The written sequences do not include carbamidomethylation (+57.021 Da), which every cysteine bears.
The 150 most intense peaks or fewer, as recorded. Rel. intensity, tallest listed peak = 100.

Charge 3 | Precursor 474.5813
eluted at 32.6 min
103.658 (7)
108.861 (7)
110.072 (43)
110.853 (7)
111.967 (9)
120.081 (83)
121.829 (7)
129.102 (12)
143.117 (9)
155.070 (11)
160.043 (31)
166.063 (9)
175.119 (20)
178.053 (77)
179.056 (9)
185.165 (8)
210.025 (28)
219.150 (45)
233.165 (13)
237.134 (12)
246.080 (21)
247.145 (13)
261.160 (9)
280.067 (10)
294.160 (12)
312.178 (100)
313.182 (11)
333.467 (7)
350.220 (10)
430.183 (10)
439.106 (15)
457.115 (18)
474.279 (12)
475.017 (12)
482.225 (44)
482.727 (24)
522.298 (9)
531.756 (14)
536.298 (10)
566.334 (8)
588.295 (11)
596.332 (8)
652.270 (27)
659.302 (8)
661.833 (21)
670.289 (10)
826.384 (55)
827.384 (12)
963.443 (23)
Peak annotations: 175.119 = y1 +R; 312.178 = y2 +H; 670.289 = y5 +QDD; 826.384 = y7 +GV; 963.443 = y8 +H; 482.225 = y8^2+; 531.756 = y9^2+ +V; 588.295 = y10^2+ +I; 661.833 = y11^2+ +F; 247.145 = b2 +VF; 652.270 = y5-H2O; 219.150 = a2; 233.165 = internal-FI-CO; 237.134 = internal-VH; 261.160 = internal-FI; 350.220 = internal-IVH; 110.072 = H immonium; 120.081 = F immonium; 313.182 = y2 iso1; 482.727 = y8^2+ iso1; 827.384 = y7 iso1
Assignment: VFIVHGVQDDHR
ID confidence: confident, 99%
Other candidates: nothing close
Formula: C63H96N20O18 | Theoretical neutral mass: 1420.7211 Da | Precursor mass error: +0.6 ppm | Intensity explained: 61% | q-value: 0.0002

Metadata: Enzyme: trypsin. The instrument was Q Exactive, and the fragmentation method was HCD.